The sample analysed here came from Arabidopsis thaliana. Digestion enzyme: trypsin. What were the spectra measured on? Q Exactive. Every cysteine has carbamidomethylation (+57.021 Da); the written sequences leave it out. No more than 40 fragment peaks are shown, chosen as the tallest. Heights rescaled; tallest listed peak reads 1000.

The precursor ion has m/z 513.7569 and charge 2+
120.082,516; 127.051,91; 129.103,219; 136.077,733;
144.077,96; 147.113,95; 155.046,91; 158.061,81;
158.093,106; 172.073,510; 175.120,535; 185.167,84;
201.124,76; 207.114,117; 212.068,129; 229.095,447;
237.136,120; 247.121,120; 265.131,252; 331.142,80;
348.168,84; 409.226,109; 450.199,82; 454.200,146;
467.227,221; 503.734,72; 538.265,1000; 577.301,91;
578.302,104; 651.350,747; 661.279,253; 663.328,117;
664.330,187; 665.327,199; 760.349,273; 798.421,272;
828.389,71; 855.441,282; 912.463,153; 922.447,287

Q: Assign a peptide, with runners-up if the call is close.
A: NGGFIAYER
Certainty: almost certain

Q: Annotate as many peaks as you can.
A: y1 at 175.120; y3 at 467.227; y4 at 538.265; y5 at 651.350; y6 at 798.421; y7 at 855.441; y8 at 912.463; b2 at 172.073; b3 at 229.095; y1-NH3 at 158.093; y3-NH3 at 450.199; b2-NH3 at 155.046; b3-NH3 at 212.068; a2 at 144.077; imm F at 120.082; imm Y at 136.077